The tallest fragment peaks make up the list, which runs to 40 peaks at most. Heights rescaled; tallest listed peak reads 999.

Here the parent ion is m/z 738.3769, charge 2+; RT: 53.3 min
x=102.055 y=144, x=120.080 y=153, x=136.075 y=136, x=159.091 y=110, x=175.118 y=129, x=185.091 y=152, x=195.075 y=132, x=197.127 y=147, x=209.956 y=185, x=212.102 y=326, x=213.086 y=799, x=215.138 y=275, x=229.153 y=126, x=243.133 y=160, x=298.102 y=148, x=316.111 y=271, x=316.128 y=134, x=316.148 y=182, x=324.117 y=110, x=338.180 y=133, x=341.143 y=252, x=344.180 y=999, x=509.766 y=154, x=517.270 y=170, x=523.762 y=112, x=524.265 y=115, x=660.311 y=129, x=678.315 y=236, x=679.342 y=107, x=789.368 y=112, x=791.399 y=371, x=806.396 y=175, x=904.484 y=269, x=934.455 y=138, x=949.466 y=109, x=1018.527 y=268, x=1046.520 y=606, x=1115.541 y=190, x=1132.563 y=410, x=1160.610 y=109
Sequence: NPEISHILNNPDL (confident, 99%)
Error: -1.6 ppm
Bond coverage: 7 of 12
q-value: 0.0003
From protein: Ubiquilin (LOC116300096, A0A6P8IDY6)
Protein positions: 194-206
Precursor neutral mass: 1474.739 Da
Order not shown by the fragments: N1-P2, I4-H6, P11-L13
Peak assignments:
x=102.055 y=144 "imm(E)", x=120.080 y=153 "unknown", x=136.075 y=136 "unknown", x=159.091 y=110 "unknown", x=175.118 y=129 "unknown", x=185.091 y=152 "int. PD-CO", x=195.075 y=132 "b2-NH3", x=197.127 y=147 "unknown", x=209.956 y=185 "unknown", x=212.102 y=326 "b2", x=213.086 y=799 "int. PD", x=215.138 y=275 "int. EI-CO", x=229.153 y=126 "unknown", x=243.133 y=160 "int. EI", x=298.102 y=148 "unknown", x=316.111 y=271 "unknown", x=316.128 y=134 "unknown", x=316.148 y=182 "unknown", x=324.117 y=110 "b3-NH3", x=338.180 y=133 "int. ISH", x=341.143 y=252 "b3", x=344.180 y=999 "y3", x=509.766 y=154 "b9²⁺", x=517.270 y=170 "unknown", x=523.762 y=112 "unknown", x=524.265 y=115 "unknown", x=660.311 y=129 "b6-H2O", x=678.315 y=236 "b6", x=679.342 y=107 "unknown", x=789.368 y=112 "unknown", x=791.399 y=371 "b7", x=806.396 y=175 "unknown", x=904.484 y=269 "b8", x=934.455 y=138 "unknown", x=949.466 y=109 "unknown", x=1018.527 y=268 "b9", x=1046.520 y=606 "unknown", x=1115.541 y=190 "b10-NH3", x=1132.563 y=410 "b10", x=1160.610 y=109 "unknown"

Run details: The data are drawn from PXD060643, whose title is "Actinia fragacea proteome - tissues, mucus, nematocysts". Taxon: Actinia fragacea. Conditions of this sample: extract: SDT buffer protein extract, trypsin digest. Proteins were digested with trypsin. Measured on Q Exactive HF (HCD).